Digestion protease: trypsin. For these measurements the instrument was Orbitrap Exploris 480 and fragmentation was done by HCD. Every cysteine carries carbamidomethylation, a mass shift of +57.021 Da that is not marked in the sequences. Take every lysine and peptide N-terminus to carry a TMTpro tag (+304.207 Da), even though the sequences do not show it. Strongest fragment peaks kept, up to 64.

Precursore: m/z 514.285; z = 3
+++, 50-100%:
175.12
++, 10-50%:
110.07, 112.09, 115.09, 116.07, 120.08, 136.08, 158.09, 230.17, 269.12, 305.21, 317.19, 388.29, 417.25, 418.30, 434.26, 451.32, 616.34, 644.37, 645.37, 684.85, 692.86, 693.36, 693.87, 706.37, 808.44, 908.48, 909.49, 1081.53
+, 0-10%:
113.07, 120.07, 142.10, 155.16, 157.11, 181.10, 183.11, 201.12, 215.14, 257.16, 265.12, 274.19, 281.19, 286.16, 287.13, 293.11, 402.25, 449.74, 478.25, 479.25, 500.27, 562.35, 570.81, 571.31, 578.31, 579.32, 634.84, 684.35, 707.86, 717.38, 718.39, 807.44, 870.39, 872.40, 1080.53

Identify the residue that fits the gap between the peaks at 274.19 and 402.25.
Subtraction gives 128.06, which matches the residue mass of glutamine (Q) (128.06).

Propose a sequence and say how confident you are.
#1 RGDTYELQVR 99%

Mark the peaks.
- 175.12: y1+ +R
- 274.19: y2+ +V
- 402.25: y3+ +Q
- 644.37: y5+ +EL
- 807.44: y6+ +Y
- 908.48: y7+ +T
- 1080.53: y9+ +GD
- 317.19: b3++ +RGD
- 157.11: y1-H2O+
- 158.09: y1-NH3+
- 257.16: y2-NH3+
- 616.34: b3-NH3+
- 717.38: b4-NH3+
- 112.09: imm R-NH3
- 136.08: imm Y
- 305.21: whole tag

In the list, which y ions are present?
y1, y2, y3, y5, y6, y7 and y9.

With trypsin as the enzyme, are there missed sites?
Cleavage did not occur after R1; the total is 1.

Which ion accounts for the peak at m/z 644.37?
The identity of the m/z 644.37 peak is y5+: the last 5 residues (ELQVR), charge 1+.